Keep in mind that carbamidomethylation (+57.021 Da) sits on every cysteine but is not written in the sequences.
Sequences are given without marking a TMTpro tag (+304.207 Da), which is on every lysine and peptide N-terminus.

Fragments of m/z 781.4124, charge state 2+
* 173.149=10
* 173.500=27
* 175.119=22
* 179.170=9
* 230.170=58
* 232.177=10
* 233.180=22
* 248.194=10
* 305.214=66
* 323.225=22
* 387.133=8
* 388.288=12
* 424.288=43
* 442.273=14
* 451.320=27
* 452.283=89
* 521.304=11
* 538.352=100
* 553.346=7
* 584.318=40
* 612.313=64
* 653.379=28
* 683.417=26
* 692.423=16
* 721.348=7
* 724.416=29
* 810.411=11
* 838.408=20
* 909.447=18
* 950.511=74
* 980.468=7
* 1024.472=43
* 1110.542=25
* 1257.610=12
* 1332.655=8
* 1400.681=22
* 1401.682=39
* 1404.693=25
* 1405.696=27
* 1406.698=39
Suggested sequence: FCPEADSK
ID confidence: near certain
Mods: only the fixed ones | Molecular formula: C56[13C]14H110N12[15N]4O21S | Calculated monoisotopic mass: 1560.8103 Da | Error: -0.0 ppm | Explained intensity: 60% | Bonds covered: 6 of 7 | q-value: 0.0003 | From protein: Golgi apparatus protein 1 (Glg1, Q62638) | Organism: Rattus norvegicus | Measured neutral mass: 1560.810 Da | Residues the ladder does not order: P3-E4
Fragment ions:
* 173.149=10 = unassigned
* 173.500=27 = unassigned
* 175.119=22 = unassigned
* 179.170=9 = unassigned
* 230.170=58 = unassigned
* 232.177=10 = unassigned
* 233.180=22 = unassigned
* 248.194=10 = unassigned
* 305.214=66 = whole tag
* 323.225=22 = unassigned
* 387.133=8 = internal CPE
* 388.288=12 = unassigned
* 424.288=43 = a1
* 442.273=14 = unassigned
* 451.320=27 = y1
* 452.283=89 = b1
* 521.304=11 = unassigned
* 538.352=100 = y2
* 553.346=7 = unassigned
* 584.318=40 = a2
* 612.313=64 = b2
* 653.379=28 = y3
* 683.417=26 = unassigned
* 692.423=16 = unassigned
* 721.348=7 = unassigned
* 724.416=29 = y4
* 810.411=11 = a4
* 838.408=20 = b4
* 909.447=18 = b5
* 950.511=74 = y6
* 980.468=7 = unassigned
* 1024.472=43 = b6
* 1110.542=25 = y7
* 1257.610=12 = unassigned
* 1332.655=8 = unassigned
* 1400.681=22 = unassigned
* 1401.682=39 = unassigned
* 1404.693=25 = unassigned
* 1405.696=27 = unassigned
* 1406.698=39 = unassigned

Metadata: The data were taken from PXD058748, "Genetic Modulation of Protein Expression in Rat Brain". Sample: Rattus norvegicus. Experimental condition: material: whole brain. Protease used: trypsin. Run on Orbitrap Fusion, fragmented with HCD.